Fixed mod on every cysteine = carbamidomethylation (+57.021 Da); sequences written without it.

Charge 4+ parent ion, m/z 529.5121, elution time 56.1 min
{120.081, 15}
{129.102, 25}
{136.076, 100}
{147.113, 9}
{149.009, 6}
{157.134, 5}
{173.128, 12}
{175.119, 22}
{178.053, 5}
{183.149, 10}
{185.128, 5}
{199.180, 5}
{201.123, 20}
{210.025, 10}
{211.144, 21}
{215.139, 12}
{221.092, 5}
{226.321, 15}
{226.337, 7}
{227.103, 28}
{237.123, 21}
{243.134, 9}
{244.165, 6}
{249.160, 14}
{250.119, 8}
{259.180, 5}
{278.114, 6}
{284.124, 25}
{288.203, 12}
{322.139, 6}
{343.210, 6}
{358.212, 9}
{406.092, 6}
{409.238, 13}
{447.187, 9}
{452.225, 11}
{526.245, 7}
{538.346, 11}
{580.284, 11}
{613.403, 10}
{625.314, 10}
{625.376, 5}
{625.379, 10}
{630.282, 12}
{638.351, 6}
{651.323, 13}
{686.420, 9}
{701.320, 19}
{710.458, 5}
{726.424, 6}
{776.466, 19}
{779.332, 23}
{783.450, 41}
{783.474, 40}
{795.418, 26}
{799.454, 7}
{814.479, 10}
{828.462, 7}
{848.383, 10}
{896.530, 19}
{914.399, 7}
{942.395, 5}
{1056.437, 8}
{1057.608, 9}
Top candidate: AGSRYEN(deam)YNYLGTSHLLR (strong)
Modified residues: deamidation on N7
Molecular formula: C93H139N27O30
Theoretical neutral mass: 2114.0181 Da
Precursor error: +0.6 ppm
Share of listed intensity explained: 30%
Cleavages seen: 10 of 17
Taxon: Rattus norvegicus
Measured neutral mass: 2114.019 Da
Residues whose order the peaks leave open: A1-N7, H15-L16
Peak assignments:
{120.081, 15} = unknown
{129.102, 25} = unknown
{136.076, 100} = Y immonium
{147.113, 9} = unknown
{149.009, 6} = unknown
{157.134, 5} = unknown
{173.128, 12} = unknown
{175.119, 22} = y1
{178.053, 5} = unknown
{183.149, 10} = unknown
{185.128, 5} = unknown
{199.180, 5} = unknown
{201.123, 20} = unknown
{210.025, 10} = unknown
{211.144, 21} = unknown
{215.139, 12} = unknown
{221.092, 5} = unknown
{226.321, 15} = unknown
{226.337, 7} = unknown
{227.103, 28} = unknown
{237.123, 21} = unknown
{243.134, 9} = unknown
{244.165, 6} = unknown
{249.160, 14} = unknown
{250.119, 8} = unknown
{259.180, 5} = unknown
{278.114, 6} = unknown
{284.124, 25} = unknown
{288.203, 12} = y2
{322.139, 6} = unknown
{343.210, 6} = unknown
{358.212, 9} = unknown
{406.092, 6} = unknown
{409.238, 13} = unknown
{447.187, 9} = unknown
{452.225, 11} = unknown
{526.245, 7} = unknown
{538.346, 11} = y4
{580.284, 11} = unknown
{613.403, 10} = unknown
{625.314, 10} = unknown
{625.376, 5} = unknown
{625.379, 10} = y5
{630.282, 12} = unknown
{638.351, 6} = unknown
{651.323, 13} = unknown
{686.420, 9} = unknown
{701.320, 19} = unknown
{710.458, 5} = unknown
{726.424, 6} = y6
{776.466, 19} = unknown
{779.332, 23} = b7
{783.450, 41} = y7
{783.474, 40} = unknown
{795.418, 26} = unknown
{799.454, 7} = unknown
{814.479, 10} = unknown
{828.462, 7} = unknown
{848.383, 10} = unknown
{896.530, 19} = y8
{914.399, 7} = a8
{942.395, 5} = b8
{1056.437, 8} = b9
{1057.608, 9} = unknown

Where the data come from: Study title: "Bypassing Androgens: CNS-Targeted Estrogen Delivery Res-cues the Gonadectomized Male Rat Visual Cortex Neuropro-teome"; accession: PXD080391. Derived from Rattus norvegicus. Protein digestion was performed with trypsin. Data were collected on Orbitrap Exploris 480.